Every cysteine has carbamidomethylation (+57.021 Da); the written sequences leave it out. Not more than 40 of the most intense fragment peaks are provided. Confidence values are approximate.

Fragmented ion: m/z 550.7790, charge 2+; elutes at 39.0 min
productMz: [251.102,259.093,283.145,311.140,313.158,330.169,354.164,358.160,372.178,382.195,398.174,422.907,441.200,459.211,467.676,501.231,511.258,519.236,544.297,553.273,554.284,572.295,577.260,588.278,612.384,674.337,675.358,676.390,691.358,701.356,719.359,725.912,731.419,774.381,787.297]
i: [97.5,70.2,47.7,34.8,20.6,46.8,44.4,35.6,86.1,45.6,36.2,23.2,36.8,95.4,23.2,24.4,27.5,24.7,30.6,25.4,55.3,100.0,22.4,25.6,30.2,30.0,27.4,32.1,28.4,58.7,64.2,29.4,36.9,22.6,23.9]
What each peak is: 382.195 -> y3 +YSL, 330.169 -> b3 +TVE, 459.211 -> b4 +E, 572.295 -> b5 +L, 719.359 -> b6 +F, 511.258 -> y4-H2O, 441.200 -> b4-H2O, 554.284 -> b5-H2O, 701.356 -> b6-H2O, 544.297 -> a5, 354.164 -> int. EEL-H2O, 358.160 -> int. VEE, 372.178 -> int. EEL, 398.174 -> int. FYS
Leading candidate: TVEELFYSL
Match confidence: fairly high, 95%
Formula: C52H77N9O17
Precursor mass error: -0.3 ppm
Organism: Myxococcus xanthus
Order not shown by the fragments: T1-E3, Y7-L9

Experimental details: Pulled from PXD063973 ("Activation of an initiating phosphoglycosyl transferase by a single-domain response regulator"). Sample: Myxococcus xanthus DK 1622. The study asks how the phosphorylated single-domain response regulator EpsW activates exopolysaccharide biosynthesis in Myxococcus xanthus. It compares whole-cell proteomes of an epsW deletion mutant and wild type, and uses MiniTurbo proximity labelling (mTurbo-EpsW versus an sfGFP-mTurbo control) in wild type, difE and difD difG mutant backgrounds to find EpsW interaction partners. The sample: strain: DK1622 background; material: cells. Digestion enzyme: trypsin. The measurements used Orbitrap Exploris 480 as the mass spectrometer and HCD for fragmentation.